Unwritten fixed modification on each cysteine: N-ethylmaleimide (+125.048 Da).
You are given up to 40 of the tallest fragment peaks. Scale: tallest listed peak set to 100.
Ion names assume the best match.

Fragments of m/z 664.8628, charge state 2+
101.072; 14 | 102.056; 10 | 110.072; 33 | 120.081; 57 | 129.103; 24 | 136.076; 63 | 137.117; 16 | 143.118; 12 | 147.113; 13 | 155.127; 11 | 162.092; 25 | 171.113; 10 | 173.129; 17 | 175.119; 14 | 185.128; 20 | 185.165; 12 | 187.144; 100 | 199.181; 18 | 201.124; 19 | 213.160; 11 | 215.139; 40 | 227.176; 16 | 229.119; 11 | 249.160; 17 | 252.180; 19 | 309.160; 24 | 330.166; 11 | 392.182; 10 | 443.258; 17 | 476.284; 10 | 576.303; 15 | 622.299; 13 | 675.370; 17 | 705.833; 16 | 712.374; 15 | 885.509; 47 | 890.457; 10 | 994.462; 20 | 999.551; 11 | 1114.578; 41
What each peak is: 136.076: imm. Y | 185.128: y1 | 185.165: internal-IV-CO | 187.144: a2 | 201.124: internal-ID-CO | 213.160: internal-IV | 215.139: b2 | 229.119: internal-ID | 330.166: b3 | 392.182: internal-DLY | 443.258: y7++ | 576.303: y4 | 675.370: y5 | 885.509: y7 | 999.551: y8 | 1114.578: y9
Putative peptide: TIDNPIVDLYR[Label:13C(6)15N(4)] (99%)
Modifications: a heavy SILAC label on R11 | Molecular formula: C53[13C]6H95N11[15N]4O19 | Theoretical neutral mass: 1327.7011 Da | Error: +7.5 ppm | Intensity explained: 51% | Bond coverage: 6 of 10 | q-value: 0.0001 | Precursor neutral mass: 1327.711 Da | Order not fixed by the main ion series: T1-I2, P5-I6, D8-Y10

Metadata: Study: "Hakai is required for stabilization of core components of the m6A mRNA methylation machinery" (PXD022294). This one is from Drosophila melanogaster. The sample: strain: S2R+; material: cells; silac mix: Hakai knockdown (heavy) vs lacZ control knockdown (light), forward. The protease used was trypsin. For these measurements the instrument was Q Exactive Plus and fragmentation was done by HCD.